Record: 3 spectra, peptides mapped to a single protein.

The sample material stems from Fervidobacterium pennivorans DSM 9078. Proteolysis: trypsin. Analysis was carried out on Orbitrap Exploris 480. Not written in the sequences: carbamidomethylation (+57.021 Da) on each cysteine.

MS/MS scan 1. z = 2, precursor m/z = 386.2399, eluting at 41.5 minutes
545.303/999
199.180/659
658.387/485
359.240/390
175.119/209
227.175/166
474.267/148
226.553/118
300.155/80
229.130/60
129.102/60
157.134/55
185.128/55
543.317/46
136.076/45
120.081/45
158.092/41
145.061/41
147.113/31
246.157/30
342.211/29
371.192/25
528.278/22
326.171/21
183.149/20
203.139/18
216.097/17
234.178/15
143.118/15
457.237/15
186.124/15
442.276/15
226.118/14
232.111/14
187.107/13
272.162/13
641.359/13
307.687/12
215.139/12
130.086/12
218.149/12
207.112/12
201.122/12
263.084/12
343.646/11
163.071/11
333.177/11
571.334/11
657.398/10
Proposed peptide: ILADLAR - 99%
Labelled peaks:
- 157.134: int(LA-28)
- 158.092: y1-17
- 175.119: y1
- 185.128: int(LA)
- 199.180: a2
- 227.175: b2
- 229.130: y2-17
- 246.157: y2
- 300.155: int(LAD)
- 342.211: y3-17
- 359.240: y3
- 371.192: int(ADLA)
- 457.237: y4-17
- 474.267: y4
- 528.278: y5-17
- 545.303: y5
- 641.359: y6-17
- 658.387: y6

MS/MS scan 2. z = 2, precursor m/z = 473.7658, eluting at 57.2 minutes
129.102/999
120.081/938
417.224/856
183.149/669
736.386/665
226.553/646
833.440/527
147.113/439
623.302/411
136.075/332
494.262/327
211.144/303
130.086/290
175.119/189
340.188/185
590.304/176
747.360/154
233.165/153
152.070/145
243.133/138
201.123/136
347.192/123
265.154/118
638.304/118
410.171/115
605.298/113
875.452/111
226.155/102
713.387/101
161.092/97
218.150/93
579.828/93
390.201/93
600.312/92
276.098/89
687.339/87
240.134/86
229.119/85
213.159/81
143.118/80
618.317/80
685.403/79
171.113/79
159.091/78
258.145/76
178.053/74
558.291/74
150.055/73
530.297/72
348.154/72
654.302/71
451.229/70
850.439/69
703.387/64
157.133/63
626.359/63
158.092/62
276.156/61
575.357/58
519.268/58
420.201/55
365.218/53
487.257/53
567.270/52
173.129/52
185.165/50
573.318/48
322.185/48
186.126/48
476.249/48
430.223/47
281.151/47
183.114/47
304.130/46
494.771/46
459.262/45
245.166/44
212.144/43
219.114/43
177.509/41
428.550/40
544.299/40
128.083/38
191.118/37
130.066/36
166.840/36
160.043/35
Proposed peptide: LPLEFAEK - 99%
Labelled peaks:
- 120.081: immonium F
- 129.102: y1-18
- 130.086: y1-17
- 147.113: y1
- 183.149: a2
- 191.118: int(FA-28)
- 211.144: b2
- 219.114: int(FA)
- 243.133: int(LE)
- 258.145: y2-18
- 276.156: y2
- 340.188: int(PLE)
- 347.192: y3
- 348.154: int(EFA)
- 390.201: int(LEF)
- 417.224: y7^2
- 476.249: y4-18
- 487.257: int(PLEF)
- 494.262: y4
- 558.291: int(PLEFA)
- 605.298: y5-18
- 623.302: y5
- 687.339: int(PLEFAE)
- 736.386: y6
- 833.440: y7

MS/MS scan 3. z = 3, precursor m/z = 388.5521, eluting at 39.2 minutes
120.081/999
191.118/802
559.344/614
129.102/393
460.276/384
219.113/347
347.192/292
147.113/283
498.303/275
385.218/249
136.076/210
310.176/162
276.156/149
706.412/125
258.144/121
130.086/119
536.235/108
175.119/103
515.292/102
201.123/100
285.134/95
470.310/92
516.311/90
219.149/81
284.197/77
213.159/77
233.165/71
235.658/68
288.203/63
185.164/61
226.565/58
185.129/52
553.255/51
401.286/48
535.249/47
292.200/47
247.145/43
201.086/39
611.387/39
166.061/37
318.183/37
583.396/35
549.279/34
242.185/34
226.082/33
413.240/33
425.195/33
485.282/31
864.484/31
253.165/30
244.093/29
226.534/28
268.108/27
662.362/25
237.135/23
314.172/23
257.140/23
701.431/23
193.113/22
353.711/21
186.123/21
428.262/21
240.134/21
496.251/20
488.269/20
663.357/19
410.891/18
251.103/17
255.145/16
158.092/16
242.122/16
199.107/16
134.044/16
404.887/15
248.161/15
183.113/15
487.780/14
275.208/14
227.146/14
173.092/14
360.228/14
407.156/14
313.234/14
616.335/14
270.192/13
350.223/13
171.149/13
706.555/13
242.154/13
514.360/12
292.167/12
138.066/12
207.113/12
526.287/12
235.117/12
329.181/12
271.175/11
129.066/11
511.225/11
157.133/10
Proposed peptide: LRDLIQDYK - 99%
Labelled peaks:
- 129.102: y1-18
- 130.086: y1-17
- 136.076: immonium Y
- 147.113: y1
- 193.113: b3^2
- 253.165: b2-17
- 270.192: b2
- 292.167: y2-18
- 310.176: y2
- 385.218: b3
- 470.310: a4
- 498.303: b4
- 535.249: y4-18
- 536.235: y4-17
- 583.396: a5
- 611.387: b5
Probably mixed in: AFVLAEK (2+), giving b2 219.113, y2 276.156, b3 318.183, y3 347.192, y4 460.276, y5 559.344, y6 706.412

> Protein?
Rrf2 family protein, putative transcriptional regulator (Ferpe_2044, H9UEZ8).

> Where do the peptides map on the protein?
LPLEFAEK (33-40), ILADLAR (41-47), LRDLIQDYK (124-132).

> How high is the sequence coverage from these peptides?
A total of 24 of 137 residues (18%).